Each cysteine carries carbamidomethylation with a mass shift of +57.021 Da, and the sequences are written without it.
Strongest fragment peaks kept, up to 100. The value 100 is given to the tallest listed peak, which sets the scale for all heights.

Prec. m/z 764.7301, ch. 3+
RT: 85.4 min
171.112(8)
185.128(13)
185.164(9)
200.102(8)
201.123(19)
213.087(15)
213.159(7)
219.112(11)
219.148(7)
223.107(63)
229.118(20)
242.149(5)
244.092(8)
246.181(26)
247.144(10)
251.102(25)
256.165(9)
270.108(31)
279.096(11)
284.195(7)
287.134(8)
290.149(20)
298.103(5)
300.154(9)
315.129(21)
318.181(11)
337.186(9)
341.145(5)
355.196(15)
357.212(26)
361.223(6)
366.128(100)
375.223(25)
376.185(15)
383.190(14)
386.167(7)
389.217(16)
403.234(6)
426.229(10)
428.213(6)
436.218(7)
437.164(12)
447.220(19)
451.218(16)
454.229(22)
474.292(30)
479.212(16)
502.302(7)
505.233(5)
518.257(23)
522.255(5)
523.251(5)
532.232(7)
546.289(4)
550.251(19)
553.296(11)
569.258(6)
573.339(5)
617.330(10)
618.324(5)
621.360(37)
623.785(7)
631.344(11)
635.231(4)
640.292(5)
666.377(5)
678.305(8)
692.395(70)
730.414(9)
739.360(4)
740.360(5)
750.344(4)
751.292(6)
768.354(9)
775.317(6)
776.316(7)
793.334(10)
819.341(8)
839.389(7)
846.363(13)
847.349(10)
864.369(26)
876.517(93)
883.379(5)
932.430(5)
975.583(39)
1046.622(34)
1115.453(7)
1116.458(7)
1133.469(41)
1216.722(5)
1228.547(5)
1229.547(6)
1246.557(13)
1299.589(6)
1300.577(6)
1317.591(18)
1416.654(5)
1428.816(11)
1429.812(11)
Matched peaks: y2 = 246.181, y3 = 375.223, y4 = 474.292, y5 = 621.360, y6 = 692.395, y8 = 876.517, y9 = 975.583, y10 = 1046.622, y12 = 1216.722, y13^2 = 666.377, y14 = 1428.816, b2 = 251.102, b3 = 366.128, b4 = 479.212, b5 = 550.251, b6 = 678.305, b7 = 793.334, b8 = 864.369, b11 = 1133.469, b12 = 1246.557, b13 = 1317.591, b14 = 1416.654, y3-18 = 357.212, b5-18 = 532.232, b7-18 = 775.317, b7-17 = 776.316, b8-18 = 846.363, b8-17 = 847.349, b11-18 = 1115.453, b12-18 = 1228.547, b13-18 = 1299.589, b13-17 = 1300.577, a2 = 223.107, a4 = 451.218, a5 = 522.255, int(GL) = 171.112, int(IA) = 185.128, int(VL-28) = 185.164, int(AQ) = 200.102, int(DI-28) = 201.123, int(PD) = 213.087, int(VL) = 213.159, int(AF) = 219.112, int(FV-28) = 219.148, int(DI) = 229.118, int(GLA) = 242.149, int(QD) = 244.092, int(FV) = 247.144, int(LAA) = 256.165, int(PDG) = 270.108, int(YD) = 279.096, int(LAV) = 284.195, int(AAF) = 290.149, int(DIA) = 300.154, int(AQD) = 315.129, int(AFV) = 318.181, int(APDG) = 341.145, int(FVE) = 376.185, int(PDGL) = 383.190, int(AQDA) = 386.167, int(AAFV) = 389.217, int(LAAF) = 403.234, int(DIAQ) = 428.213, int(AFVE) = 447.220, int(PDGLA) = 454.229, int(PDGLAV) = 553.296, b11-18+i = 1116.458, b12-18+i = 1229.547, y14+i = 1429.812
First choice: SYDIAQDAPDGLAVLAAFVEVK 99%
Modified residues: none
Molecular formula: C104H162N24O34
Theoretical neutral mass: 2291.1685 Da
Error: -0.0 ppm
Matched intensity: 84%
Backbone bonds with an ion: 18 of 21
Observed mass: 2291.168 Da
Order not shown by the fragments: S1-Y2, L15-A16, V21-K22

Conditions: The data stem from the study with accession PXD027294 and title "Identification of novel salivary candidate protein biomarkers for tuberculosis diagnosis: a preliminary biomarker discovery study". This sample is of Homo sapiens origin. Recorded for this sample: material: saliva. Digestion enzyme: trypsin. Which instrument and fragmentation? Q Exactive and HCD.